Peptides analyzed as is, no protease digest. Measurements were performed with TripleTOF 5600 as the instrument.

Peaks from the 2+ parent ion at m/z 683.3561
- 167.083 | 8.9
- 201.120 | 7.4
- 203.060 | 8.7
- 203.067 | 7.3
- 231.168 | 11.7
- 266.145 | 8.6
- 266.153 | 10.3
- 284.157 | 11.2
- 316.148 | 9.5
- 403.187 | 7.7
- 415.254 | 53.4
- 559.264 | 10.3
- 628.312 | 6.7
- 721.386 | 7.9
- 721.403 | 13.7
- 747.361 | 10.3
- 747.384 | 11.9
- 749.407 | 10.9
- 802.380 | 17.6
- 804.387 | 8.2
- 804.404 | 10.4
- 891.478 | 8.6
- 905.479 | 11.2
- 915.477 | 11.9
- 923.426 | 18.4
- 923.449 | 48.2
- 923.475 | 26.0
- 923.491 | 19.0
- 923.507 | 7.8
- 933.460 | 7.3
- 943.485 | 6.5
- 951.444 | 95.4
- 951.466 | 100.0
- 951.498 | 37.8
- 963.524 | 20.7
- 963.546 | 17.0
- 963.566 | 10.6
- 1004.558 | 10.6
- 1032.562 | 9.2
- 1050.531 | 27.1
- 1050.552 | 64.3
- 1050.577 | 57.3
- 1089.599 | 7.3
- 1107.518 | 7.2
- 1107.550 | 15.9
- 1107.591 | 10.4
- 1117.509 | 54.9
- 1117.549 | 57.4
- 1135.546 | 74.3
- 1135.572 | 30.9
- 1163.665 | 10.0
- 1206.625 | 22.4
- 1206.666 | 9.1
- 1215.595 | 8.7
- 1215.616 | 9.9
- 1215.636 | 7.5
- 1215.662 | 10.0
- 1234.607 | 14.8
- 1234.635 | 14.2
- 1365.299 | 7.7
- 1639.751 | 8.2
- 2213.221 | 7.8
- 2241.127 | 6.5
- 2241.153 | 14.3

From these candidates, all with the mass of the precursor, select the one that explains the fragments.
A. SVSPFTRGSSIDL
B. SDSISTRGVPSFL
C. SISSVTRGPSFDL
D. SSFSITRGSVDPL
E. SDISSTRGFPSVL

Answer: E (SDISSTRGFPSVL). The b and y ions that match come to 2 for A, 7 for B, 2 for C, 2 for D and 13 for E.

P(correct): 0.99
Peak labels:
b2 203.067
y2 231.168
PSV-H2O internal 266.153
PSV internal 284.157
b3 316.148
b4 403.187
y4 415.254
b11-H2O(2+) 559.264
b7 747.361
b8 804.387
a9 923.449
b9-H2O 933.460
b9 951.444
y9 963.524
y10-H2O 1032.562
y10 1050.552
a11 1107.550
b11-H2O 1117.509
b11 1135.546
y11 1163.665
a12 1206.625
b12 1234.607